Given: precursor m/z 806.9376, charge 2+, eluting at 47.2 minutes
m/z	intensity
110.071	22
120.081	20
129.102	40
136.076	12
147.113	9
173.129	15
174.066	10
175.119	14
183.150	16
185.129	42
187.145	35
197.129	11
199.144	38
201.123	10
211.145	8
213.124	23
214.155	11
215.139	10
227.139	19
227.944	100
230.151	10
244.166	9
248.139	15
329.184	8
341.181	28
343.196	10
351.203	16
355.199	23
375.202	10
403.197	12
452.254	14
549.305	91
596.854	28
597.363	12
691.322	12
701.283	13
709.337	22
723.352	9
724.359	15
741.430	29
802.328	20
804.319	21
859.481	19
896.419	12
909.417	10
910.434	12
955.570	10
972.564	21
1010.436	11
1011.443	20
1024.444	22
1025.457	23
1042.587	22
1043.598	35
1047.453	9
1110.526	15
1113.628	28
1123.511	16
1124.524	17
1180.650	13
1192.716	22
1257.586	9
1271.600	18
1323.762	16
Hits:
1. DIGFHAIAFLQQPR	fairly high, 90%
Theoretical neutral mass: 1611.8522 Da
Error: +5.3 ppm
Share of listed intensity explained: 12%
Backbone bonds with an ion: 5 of 13
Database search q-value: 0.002
From protein: Trifunctional purine biosynthetic protein adenosine-3 (GART, G5BE86)
Location: 420-433
Residues whose order the peaks leave open: D1-F4, A8-P13
Identified fragments:
imm. H: 110.071
imm. F: 120.081
y1: 175.119
a2: 201.123
y7: 859.481
y8: 972.564
y9: 1043.598
y10: 1180.650

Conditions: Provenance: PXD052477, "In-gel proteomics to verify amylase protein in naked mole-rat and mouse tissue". Species listed for the study: Mus musculus and Heterocephalus glaber. Conditions of this sample: extract: in-gel tryptic digest. Protein cleavage by trypsin. Fragmentation: HCD; instrument: Orbitrap Exploris 480.